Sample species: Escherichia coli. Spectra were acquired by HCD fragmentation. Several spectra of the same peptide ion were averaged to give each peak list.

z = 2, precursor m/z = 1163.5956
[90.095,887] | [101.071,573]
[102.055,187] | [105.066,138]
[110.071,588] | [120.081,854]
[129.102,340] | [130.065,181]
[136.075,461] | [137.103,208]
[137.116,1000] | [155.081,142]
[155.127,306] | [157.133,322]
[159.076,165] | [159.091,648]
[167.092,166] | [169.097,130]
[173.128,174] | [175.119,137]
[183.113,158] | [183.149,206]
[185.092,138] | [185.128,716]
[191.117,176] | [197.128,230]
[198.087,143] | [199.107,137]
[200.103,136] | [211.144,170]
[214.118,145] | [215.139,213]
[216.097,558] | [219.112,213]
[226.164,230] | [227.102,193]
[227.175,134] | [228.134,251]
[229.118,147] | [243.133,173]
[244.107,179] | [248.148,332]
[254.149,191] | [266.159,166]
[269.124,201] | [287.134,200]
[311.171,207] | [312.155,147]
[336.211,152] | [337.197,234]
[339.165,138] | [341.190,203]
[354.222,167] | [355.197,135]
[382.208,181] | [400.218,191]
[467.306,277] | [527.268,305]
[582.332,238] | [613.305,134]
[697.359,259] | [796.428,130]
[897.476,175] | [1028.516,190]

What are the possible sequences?
LASQLSGWELNVMTVDDLQAK(+8), 0.99

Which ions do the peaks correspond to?
y1-H2O at 137.116, b2 at 185.128, immonium W at 159.091, immonium Q at 101.071, a2 at 157.133, y1 at 155.127, y4 at 467.306, y6 at 697.359, y5 at 582.332, y3-NH3 at 337.197, y2 at 226.164, internal-ASQ-H2O at 269.124, internal-ASQ at 287.134, b4 at 400.218, b3-H2O at 254.149, y9 at 1028.516, immonium E at 102.055, b4-H2O at 382.208, y8 at 897.476, y3 at 354.222, y3-H2O at 336.211, y7 at 796.428

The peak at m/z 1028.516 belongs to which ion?
The m/z 1028.516 peak is y9, meaning the last 9 residues (MTVDDLQAK), charge 1+.

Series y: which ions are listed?
y1, y2, y3, y4, y5, y6, y7, y8 and y9.